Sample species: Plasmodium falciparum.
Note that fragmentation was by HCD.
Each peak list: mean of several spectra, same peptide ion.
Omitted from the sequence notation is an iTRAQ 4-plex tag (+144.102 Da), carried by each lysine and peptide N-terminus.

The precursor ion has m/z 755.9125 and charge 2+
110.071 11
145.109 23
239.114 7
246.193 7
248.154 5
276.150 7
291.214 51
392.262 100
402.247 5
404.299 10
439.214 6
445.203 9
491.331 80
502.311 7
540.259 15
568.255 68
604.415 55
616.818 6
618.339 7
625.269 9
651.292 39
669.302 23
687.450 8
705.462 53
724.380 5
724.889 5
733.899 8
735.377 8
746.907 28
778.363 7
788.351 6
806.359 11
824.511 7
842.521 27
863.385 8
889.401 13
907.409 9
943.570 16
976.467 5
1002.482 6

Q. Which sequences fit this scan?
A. MYETHTIVTK [very strong, 99%]

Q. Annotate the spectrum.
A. 392.262 [y2]; 491.331 [y3]; 568.255 [b3]; 604.415 [y4]; 705.462 [y5]; 291.214 [y1]; 651.292 [b4-H2O]; 746.907 [prec-H2O++]; 842.521 [y6]; 145.109 [intact tag]; 669.302 [b4]; 943.570 [y7]; 540.259 [a3]; 889.401 [b6-H2O]; 806.359 [b5]; 110.071 [Imm-H]; 907.409 [b6]; 445.203 [b6-H2O++]; 687.450 [y5-H2O]; 618.339 [y9++]; 824.511 [y6-H2O]; 239.114 [int. TH]; 778.363 [a5]; 276.150 [b1]; 788.351 [b5-H2O]; 439.214 [b2]; 1002.482 [b7-H2O]; 248.154 [a1]

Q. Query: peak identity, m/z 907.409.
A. The identity of the m/z 907.409 peak is b6: the first 6 residues (MYETHT), charge 1+.